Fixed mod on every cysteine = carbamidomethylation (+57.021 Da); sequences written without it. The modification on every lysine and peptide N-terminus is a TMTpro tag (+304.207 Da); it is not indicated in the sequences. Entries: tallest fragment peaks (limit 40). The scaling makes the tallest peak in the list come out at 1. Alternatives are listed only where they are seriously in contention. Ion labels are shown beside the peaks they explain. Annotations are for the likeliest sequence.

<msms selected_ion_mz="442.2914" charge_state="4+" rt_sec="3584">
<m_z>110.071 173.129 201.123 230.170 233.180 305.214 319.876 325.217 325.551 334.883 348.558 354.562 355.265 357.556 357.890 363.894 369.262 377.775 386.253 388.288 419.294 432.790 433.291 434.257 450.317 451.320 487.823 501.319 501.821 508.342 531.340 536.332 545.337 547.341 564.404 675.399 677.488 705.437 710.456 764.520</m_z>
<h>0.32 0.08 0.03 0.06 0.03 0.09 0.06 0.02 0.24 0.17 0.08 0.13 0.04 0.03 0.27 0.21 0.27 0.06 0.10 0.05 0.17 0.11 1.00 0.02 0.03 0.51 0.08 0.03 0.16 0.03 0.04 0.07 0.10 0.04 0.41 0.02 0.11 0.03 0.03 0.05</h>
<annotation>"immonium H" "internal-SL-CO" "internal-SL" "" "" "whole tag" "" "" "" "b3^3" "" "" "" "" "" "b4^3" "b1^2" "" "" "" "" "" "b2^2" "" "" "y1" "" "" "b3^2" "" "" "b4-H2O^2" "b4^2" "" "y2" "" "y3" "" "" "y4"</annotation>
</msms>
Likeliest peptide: KQHSLLK
ID confidence: 99%
Molecular formula: C62[13C]21H143N15[15N]6O19
Calculated monoisotopic mass: 1765.1396 Da
Precursor error: -1.7 ppm
Bond coverage: 6 of 6
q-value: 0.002
Protein: Small ribosomal subunit protein uS19 (Rps15, P62843)
Measured neutral mass: 1765.136 Da
Stretches of unproven order: none

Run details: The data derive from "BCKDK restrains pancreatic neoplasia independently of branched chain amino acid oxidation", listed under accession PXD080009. organism=Mus musculus. Experimental condition: material: pancreas tissue; extract: phosphopeptide enrichment (Fe-NTA). The enzyme used for digestion was trypsin. Which instrument and fragmentation? Orbitrap Fusion Lumos and HCD.